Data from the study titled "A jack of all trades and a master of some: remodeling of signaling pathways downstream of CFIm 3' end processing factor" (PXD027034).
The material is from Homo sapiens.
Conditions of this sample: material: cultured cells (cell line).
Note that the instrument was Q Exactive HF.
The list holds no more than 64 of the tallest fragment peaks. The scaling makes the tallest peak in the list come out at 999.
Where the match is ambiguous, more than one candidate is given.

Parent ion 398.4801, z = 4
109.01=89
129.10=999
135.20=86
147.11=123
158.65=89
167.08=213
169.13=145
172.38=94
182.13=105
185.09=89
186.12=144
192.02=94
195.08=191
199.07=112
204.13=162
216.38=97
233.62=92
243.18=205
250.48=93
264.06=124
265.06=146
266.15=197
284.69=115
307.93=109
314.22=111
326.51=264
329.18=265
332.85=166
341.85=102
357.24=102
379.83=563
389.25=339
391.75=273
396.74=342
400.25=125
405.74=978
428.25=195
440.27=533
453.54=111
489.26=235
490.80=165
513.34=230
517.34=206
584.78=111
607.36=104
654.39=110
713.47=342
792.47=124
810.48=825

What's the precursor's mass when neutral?
First m/z − 1.00728, then × 4: 1589.891 Da.

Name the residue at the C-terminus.
Lysine, K.

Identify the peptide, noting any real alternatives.
LKATVTPS[Phospho]PVKGKGK
How sure: 99%

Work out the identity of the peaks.
y1-H2O 129.10
y1 147.11
y2-H2O 186.12
y2 204.13
y3-H2O 314.22
y9^3 326.51
y7^2 357.24
y4 389.25
y8-H3PO4^2 391.75
int KATV 400.25
y9-H3PO4^2 440.27
y9^2 489.26
y10-H3PO4^2 490.80
b5 513.34
y5 517.34
y7 713.47